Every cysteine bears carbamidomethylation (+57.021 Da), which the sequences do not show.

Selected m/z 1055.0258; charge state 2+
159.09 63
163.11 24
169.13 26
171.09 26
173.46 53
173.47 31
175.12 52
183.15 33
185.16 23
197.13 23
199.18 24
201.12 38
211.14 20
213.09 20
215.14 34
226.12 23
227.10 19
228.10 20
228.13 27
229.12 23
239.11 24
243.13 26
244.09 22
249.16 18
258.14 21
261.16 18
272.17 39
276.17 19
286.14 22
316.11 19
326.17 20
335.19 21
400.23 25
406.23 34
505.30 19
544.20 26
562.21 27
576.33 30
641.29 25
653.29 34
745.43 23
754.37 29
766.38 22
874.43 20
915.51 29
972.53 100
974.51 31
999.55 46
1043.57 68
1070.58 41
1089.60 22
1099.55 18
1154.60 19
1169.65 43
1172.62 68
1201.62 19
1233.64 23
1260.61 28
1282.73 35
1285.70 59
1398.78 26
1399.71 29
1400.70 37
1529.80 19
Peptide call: EADYTMLLEAGPEIAVASTK - secure
Modified residues: none
Mass error: +1.1 ppm
Bond coverage: 11 of 19
Precursor neutral mass: 2108.037 Da
Peak annotations:
- y10, 972.53
- y11, 1043.57
- y12, 1172.62
- y13, 1285.70
- y4, 406.23
- y6, 576.33
- y9, 915.51
- b5-H2O, 562.21
- y14, 1398.78
- int. AGP, 226.12
- int. VAS, 258.14
- y3, 335.19
- y5, 505.30
- b3, 316.11
- y12-H2O, 1154.60

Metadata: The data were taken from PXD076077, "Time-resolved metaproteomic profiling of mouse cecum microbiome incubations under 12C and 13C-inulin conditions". Cleaved with trypsin. The peptide ions were fragmented by HCD; the mass spectrometer was Orbitrap Fusion.